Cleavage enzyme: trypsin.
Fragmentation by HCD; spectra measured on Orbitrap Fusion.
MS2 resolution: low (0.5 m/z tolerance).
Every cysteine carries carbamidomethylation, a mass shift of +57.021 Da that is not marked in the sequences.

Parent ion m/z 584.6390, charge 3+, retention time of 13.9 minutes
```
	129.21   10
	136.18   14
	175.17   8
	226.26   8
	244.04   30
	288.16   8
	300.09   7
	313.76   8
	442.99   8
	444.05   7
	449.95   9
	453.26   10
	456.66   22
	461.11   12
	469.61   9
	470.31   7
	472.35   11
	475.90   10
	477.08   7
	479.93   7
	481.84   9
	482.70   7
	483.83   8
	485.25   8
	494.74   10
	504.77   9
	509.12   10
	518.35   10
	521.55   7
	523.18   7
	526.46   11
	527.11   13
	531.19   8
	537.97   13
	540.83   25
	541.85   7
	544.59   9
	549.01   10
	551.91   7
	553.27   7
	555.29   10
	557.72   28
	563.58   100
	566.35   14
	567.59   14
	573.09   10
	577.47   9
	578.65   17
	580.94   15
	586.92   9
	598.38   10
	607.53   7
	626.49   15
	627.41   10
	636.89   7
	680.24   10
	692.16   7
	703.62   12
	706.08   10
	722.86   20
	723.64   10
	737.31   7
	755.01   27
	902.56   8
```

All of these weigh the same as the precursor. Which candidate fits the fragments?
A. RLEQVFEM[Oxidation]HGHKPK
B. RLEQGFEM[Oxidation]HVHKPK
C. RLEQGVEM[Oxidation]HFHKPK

Best fit: A

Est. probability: 0.99
Fragment assignments: y2 244.04, y4 509.12, y5 566.35, y9²⁺ 563.58, b4 527.11, b5 626.49, b5²⁺ 313.76, b7 902.56, b12²⁺ 755.01, p-H2O³⁺ 578.65